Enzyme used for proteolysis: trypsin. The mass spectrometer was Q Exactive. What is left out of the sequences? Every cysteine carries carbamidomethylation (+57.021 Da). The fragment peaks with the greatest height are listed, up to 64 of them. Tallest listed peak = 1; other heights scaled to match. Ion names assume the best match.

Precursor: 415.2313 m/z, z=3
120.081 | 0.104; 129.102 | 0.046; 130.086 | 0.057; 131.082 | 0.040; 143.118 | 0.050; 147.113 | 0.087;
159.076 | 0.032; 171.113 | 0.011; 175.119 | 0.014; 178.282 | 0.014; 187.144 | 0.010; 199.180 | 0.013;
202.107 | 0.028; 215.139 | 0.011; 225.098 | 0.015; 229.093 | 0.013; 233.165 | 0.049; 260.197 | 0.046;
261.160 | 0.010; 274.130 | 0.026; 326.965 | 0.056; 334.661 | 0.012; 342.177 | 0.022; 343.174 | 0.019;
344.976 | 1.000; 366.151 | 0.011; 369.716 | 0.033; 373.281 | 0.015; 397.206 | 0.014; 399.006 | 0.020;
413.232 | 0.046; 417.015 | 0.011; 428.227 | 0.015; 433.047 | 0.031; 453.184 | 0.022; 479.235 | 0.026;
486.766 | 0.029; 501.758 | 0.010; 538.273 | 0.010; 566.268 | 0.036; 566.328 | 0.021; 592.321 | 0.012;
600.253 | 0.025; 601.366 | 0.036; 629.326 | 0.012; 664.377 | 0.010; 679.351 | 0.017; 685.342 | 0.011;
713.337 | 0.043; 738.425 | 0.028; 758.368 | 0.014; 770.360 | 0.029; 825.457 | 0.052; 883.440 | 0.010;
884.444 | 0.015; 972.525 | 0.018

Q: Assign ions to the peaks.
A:
| m/z | ion |
|---|---|
| 147.113 | y1 |
| 260.197 | y2 |
| 373.281 | y3 |
| 187.144 | y3^2 |
| 601.366 | y5 |
| 738.425 | y6 |
| 369.716 | y6^2 |
| 825.457 | y7 |
| 413.232 | y7^2 |
| 972.525 | y8 |
| 486.766 | y8^2 |
| 159.076 | b2 |
| 129.102 | y1-H2O |
| 130.086 | y1-NH3 |
| 131.082 | a2 |
| 342.177 | int NNL |
| 366.151 | int HNN |
| 453.184 | int SHNN |
| 479.235 | int HNNL |
| 120.081 | immonium F |

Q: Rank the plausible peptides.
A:
1. TGLFSHNNLIK - 0.99

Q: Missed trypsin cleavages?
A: No missed cleavages.

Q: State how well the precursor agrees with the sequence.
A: Referenced to the computed m/z of 415.2313, the error is 0.0 ppm.

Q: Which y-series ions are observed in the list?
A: y1, y2, y3, y5, y6, y7 and y8.

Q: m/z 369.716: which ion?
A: The ion at m/z 369.716 is y6^2, corresponding to the last 6 residues (HNNLIK), charge 2+.